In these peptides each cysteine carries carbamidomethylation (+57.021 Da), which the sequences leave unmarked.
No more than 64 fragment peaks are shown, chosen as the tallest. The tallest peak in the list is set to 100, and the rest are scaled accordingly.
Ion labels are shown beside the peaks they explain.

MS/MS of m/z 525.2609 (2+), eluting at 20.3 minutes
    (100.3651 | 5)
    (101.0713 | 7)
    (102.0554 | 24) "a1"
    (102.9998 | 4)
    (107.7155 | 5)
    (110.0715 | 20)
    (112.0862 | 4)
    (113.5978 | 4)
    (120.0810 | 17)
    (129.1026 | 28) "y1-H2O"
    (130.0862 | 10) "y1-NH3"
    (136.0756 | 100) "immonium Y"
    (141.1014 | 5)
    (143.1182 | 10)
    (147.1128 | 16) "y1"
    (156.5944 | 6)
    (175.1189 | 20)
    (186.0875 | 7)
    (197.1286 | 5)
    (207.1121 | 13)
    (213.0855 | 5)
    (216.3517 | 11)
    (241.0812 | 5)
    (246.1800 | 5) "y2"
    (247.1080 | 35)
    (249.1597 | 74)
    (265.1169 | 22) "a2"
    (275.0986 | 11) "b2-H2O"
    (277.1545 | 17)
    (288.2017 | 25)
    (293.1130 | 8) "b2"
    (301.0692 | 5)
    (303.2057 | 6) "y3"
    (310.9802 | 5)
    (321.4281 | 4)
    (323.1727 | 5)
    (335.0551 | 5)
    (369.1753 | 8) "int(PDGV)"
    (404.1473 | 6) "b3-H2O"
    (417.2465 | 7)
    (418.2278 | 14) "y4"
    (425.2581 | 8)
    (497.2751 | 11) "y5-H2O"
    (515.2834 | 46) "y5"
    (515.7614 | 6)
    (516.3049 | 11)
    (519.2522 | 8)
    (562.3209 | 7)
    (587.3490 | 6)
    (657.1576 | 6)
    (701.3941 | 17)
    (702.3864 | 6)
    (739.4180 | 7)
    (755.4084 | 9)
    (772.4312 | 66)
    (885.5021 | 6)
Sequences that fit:
  EYELPDGVK (99%)
Mods: none
Molecular formula: C47H72N10O17
Share of listed intensity explained: 39%
Protein match: Actin-2 (H312_02253, A0A059F032)
Organism: Anncaliia algerae
Neutral mass: 1048.507 Da
Residues the ladder does not order: E1-Y2, E3-L4

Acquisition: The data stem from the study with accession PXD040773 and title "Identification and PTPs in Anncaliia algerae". organism=Anncaliia algerae. The proteins underwent trypsin digestion. The fragmentation method was HCD, and the measurements were made on Q Exactive HF.